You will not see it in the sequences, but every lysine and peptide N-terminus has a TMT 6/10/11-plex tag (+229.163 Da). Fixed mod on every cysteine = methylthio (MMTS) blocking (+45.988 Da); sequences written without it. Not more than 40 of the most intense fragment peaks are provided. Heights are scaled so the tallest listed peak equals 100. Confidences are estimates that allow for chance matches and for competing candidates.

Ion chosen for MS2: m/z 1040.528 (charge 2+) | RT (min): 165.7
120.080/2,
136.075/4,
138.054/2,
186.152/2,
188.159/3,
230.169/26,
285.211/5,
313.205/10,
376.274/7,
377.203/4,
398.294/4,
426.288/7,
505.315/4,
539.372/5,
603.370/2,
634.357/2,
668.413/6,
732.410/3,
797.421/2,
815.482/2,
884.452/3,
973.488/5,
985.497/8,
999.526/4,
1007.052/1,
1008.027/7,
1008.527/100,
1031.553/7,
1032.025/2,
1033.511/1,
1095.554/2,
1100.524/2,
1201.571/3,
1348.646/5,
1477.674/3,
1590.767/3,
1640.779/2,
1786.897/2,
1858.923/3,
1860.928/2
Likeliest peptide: M(ox)LLEFTDTSYEEK
Confidence: 99%
Chemical formula: C87[13C]8H148N16[15N]2O31S
Theoretical neutral mass: 2079.0488 Da
Bond coverage: 12 of 12
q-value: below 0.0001
Order not shown by the fragments: none
Interpreted peaks: 120.080 immonium F; 136.075 immonium Y; 230.169 cleaved tag; 376.274 y1; 377.203 b1; 426.288 b2-64; 505.315 y2; 539.372 b3-64; 603.370 b3; 634.357 y3; 668.413 b4-64; 732.410 b4; 797.421 y4; 815.482 b5-64; 884.452 y5; 985.497 y6; 1008.527 precursor-64^2+; 1031.553 b7-64; 1095.554 b7; 1100.524 y7; 1201.571 y8; 1348.646 y9; 1477.674 y10; 1590.767 y11; 1640.779 b12-64

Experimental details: Species listed for the study: Mus musculus and Rattus norvegicus. Proteolysis: trypsin. Instrument for these spectra: Q Exactive HF.